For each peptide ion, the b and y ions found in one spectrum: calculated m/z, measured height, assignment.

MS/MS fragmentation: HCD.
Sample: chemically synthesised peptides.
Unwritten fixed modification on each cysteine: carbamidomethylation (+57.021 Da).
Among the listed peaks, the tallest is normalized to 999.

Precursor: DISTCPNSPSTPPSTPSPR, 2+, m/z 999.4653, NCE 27
838.442:999 "y8" / 1421.702:565 "y14" / 1123.574:486 "y11" / 711.355:343 "y14++" / 456.257:275 "y4" /
791.370:230 "y15++" / 875.356:127 "b8" / 1210.606:124 "y12" / 577.229:97 "b5" / 1160.489:89 "b11" /
229.118:86 "b2" / 939.489:85 "y9" / 557.304:66 "y5" / 741.389:63 "y7" / 885.410:63 "y17++" /
272.172:54 "y2" / 316.150:48 "b3" / 1581.733:48 "y15" / 1324.649:42 "y13" / 417.198:40 "b4" /
1026.521:32 "y10" / 841.894:29 "y16++" / 562.291:15 "y11++" / 359.204:15 "y3" / 788.324:14 "b7" /
605.807:13 "y12++" / 175.119:7 "y1"

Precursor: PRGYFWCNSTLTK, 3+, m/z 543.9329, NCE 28
621.314:999 "b5" / 663.367:712 "y6" / 823.398:685 "y7" / 404.200:437 "b6++" / 807.394:390 "b6" /
147.113:254 "y1" / 549.324:218 "y5" / 474.246:195 "b4" / 332.187:187 "y6++" / 248.160:171 "y2" /
412.203:112 "y7++" / 484.216:101 "b7++" / 462.292:70 "y4" / 1009.477:70 "y8" / 361.245:37 "y3"

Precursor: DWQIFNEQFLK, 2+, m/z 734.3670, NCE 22
925.478:999 "y7" / 430.172:739 "b3" / 1038.562:601 "y8" / 302.114:381 "b2" / 543.256:374 "b4" /
583.814:313 "y9++" / 778.409:307 "y6" / 1166.620:257 "y9" / 147.113:145 "y1" / 407.265:116 "y3" /
690.325:102 "b5" / 664.366:95 "y5" / 535.324:85 "y4" / 260.197:84 "y2" / 1321.621:46 "b10" /
933.410:44 "b7" / 1208.537:30 "b9" / 676.854:28 "y10++" / 1061.469:27 "b8" / 804.367:22 "b6" /
463.243:22 "y7++"